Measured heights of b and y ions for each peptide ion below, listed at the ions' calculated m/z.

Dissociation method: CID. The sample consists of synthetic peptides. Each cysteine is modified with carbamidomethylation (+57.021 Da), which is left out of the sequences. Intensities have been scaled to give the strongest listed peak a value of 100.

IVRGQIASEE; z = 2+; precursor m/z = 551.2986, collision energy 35
213.160 [3%] = b2,
277.103 [10%] = y2,
364.135 [32%] = y3,
369.261 [16%] = b3,
413.251 [5%] = b8++,
426.282 [2%] = b4,
435.172 [29%] = y4,
477.772 [40%] = b9++,
554.341 [6%] = b5,
667.425 [66%] = b6,
733.336 [9%] = y7,
738.462 [100%] = b7,
825.494 [50%] = b8,
889.437 [16%] = y8,
954.537 [34%] = b9

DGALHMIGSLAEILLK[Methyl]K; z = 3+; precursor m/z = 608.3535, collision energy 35
173.056 [3%] = b2,
244.093 [21%] = b3,
258.199 [2%] = y4++,
289.223 [8%] = y2,
313.142 [3%] = b6++,
314.741 [8%] = y5++,
357.177 [5%] = b4,
369.684 [2%] = b7++,
379.263 [5%] = y6++,
398.195 [3%] = b8++,
402.307 [18%] = y3,
414.781 [18%] = y7++,
441.711 [3%] = b9++,
471.323 [9%] = y8++,
494.236 [18%] = b5,
498.253 [5%] = b10++,
514.839 [2%] = y9++,
515.392 [47%] = y4,
533.771 [11%] = b11++,
543.350 [23%] = y10++,
598.292 [17%] = b12++,
599.892 [35%] = y11++,
625.276 [11%] = b6,
628.476 [38%] = y5,
654.834 [12%] = b13++,
665.412 [95%] = y12++,
711.376 [11%] = b14++,
733.942 [100%] = y13++,
738.360 [12%] = b7,
757.518 [42%] = y6,
767.919 [5%] = b15++,
790.484 [58%] = y14++,
795.382 [6%] = b8,
826.002 [5%] = y15++,
828.555 [33%] = y7,
838.974 [5%] = b16++,
854.513 [5%] = y16++,
882.414 [18%] = b9,
941.639 [3%] = y8,
995.498 [9%] = b10,
1066.535 [9%] = b11,
1085.693 [8%] = y10,
1195.578 [14%] = b12,
1198.777 [6%] = y11,
1308.662 [3%] = b13,
1329.817 [2%] = y12,
1421.746 [2%] = b14,
1534.830 [3%] = b15

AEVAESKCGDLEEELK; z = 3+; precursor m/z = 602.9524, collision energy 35
201.087 [10%] = b2,
260.197 [2%] = y2,
300.155 [8%] = b3,
371.193 [4%] = b4,
380.708 [2%] = y6++,
389.239 [1%] = y3,
438.200 [3%] = b8++,
466.732 [1%] = y8++,
500.235 [4%] = b5,
518.282 [3%] = y4,
524.224 [7%] = b10++,
546.747 [4%] = y9++,
580.766 [7%] = b11++,
587.267 [4%] = b6,
610.795 [3%] = y10++,
645.288 [3%] = b12++,
647.325 [7%] = y5,
654.311 [15%] = y11++,
709.809 [3%] = b13++,
715.362 [2%] = b7,
718.832 [30%] = y12++,
754.351 [63%] = y13++,
760.409 [5%] = y6,
774.330 [5%] = b14++,
803.885 [100%] = y14++,
830.872 [3%] = b15++,
875.393 [2%] = b8,
932.457 [2%] = y8,
1047.441 [1%] = b10

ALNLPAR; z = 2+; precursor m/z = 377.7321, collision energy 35
185.128 [31%] = b2,
285.672 [10%] = y5++,
299.171 [18%] = b3,
342.214 [4%] = y6++,
343.209 [50%] = y3,
412.255 [25%] = b4,
456.293 [21%] = y4,
570.336 [100%] = y5

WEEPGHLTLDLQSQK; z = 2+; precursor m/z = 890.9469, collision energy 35
275.171 [2%] = y2,
316.129 [10%] = b2,
362.203 [14%] = y3,
425.198 [2%] = b7++,
445.172 [15%] = b3,
475.722 [2%] = b8++,
490.262 [10%] = y4,
523.298 [2%] = y9++,
532.264 [4%] = b9++,
542.225 [4%] = b4,
589.777 [5%] = b10++,
591.828 [10%] = y10++,
599.246 [8%] = b5,
603.346 [59%] = y5,
620.338 [10%] = y11++,
646.320 [7%] = b11++,
668.865 [100%] = y12++,
710.349 [5%] = b12++,
718.373 [34%] = y6,
733.386 [15%] = y13++,
736.305 [25%] = b6,
753.865 [8%] = b13++,
797.907 [10%] = y14++,
817.894 [6%] = b14++,
831.457 [20%] = y7,
849.389 [44%] = b7,
932.505 [63%] = y8,
950.437 [7%] = b8,
1045.589 [51%] = y9,
1063.521 [16%] = b9,
1178.548 [46%] = b10,
1182.648 [17%] = y10,
1239.669 [14%] = y11,
1291.632 [18%] = b11,
1336.722 [85%] = y12,
1419.690 [24%] = b12,
1465.765 [2%] = y13,
1506.722 [5%] = b13,
1634.781 [5%] = b14

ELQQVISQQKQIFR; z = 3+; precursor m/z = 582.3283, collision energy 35
243.134 [1%] = b2,
322.187 [3%] = y2,
346.216 [4%] = y5++,
371.193 [1%] = b3,
410.245 [3%] = y6++,
435.271 [3%] = y3,
474.275 [6%] = y7++,
517.791 [70%] = y8++,
563.330 [8%] = y4,
574.333 [100%] = y9++,
598.320 [2%] = b5,
623.867 [36%] = y10++,
687.896 [43%] = y11++,
711.404 [2%] = b6,
751.926 [20%] = y12++

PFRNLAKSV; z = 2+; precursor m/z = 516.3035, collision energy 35
205.118 [8%] = y2,
333.213 [9%] = y3,
350.200 [4%] = b6++,
401.230 [3%] = b3,
404.250 [3%] = y4,
414.248 [79%] = b7++,
457.764 [100%] = b8++,
467.777 [2%] = y8++,
628.357 [11%] = b5,
631.377 [1%] = y6,
699.394 [84%] = b6,
787.478 [4%] = y7,
827.489 [28%] = b7

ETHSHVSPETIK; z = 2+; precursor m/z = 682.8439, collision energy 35
361.245 [2%] = y3,
368.156 [1%] = b3,
455.188 [2%] = b4,
499.269 [1%] = y9++,
553.249 [3%] = b10++,
567.799 [12%] = y10++,
587.340 [7%] = y5,
592.247 [2%] = b5,
609.791 [2%] = b11++,
618.323 [8%] = y11++,
674.372 [100%] = y6,
691.316 [2%] = b6,
773.440 [7%] = y7,
778.348 [3%] = b7,
910.499 [7%] = y8,
997.531 [7%] = y9,
1004.443 [2%] = b9,
1218.575 [2%] = b11

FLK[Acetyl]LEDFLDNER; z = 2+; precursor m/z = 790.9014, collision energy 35
261.160 [4%] = b2,
304.162 [5%] = y2,
397.196 [2%] = y6++,
418.204 [21%] = y3,
431.265 [81%] = b3,
533.231 [52%] = y4,
544.349 [22%] = b4,
646.315 [35%] = y5,
660.825 [77%] = y10++,
673.392 [21%] = b5,
717.367 [9%] = y11++,
908.411 [55%] = y7,
935.487 [17%] = b7,
1037.453 [83%] = y8,
1048.571 [28%] = b8,
1150.537 [100%] = y9,
1163.598 [12%] = b9,
1277.641 [5%] = b10,
1320.643 [18%] = y10,
1406.684 [6%] = b11

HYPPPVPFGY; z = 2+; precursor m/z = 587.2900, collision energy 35
239.103 [1%] = y2,
301.130 [1%] = b2,
394.708 [3%] = b7++,
468.242 [6%] = b8++,
483.224 [98%] = y4,
496.753 [18%] = b9++,
691.356 [100%] = b6,
873.451 [1%] = y8,
935.477 [3%] = b8,
992.499 [3%] = b9

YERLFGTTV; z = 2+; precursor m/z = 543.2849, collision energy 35
219.134 [46%] = y2,
293.113 [18%] = b2,
320.182 [4%] = y3,
355.187 [25%] = b5++,
377.203 [9%] = y4,
397.232 [4%] = y7++,
434.222 [7%] = b7++,
449.214 [25%] = b3,
461.753 [54%] = y8++,
484.745 [95%] = b8++,
524.271 [26%] = y5,
562.298 [40%] = b4,
637.356 [12%] = y6,
709.367 [93%] = b5,
766.388 [19%] = b6,
793.457 [37%] = y7,
867.436 [100%] = b7,
922.499 [4%] = y8,
968.484 [32%] = b8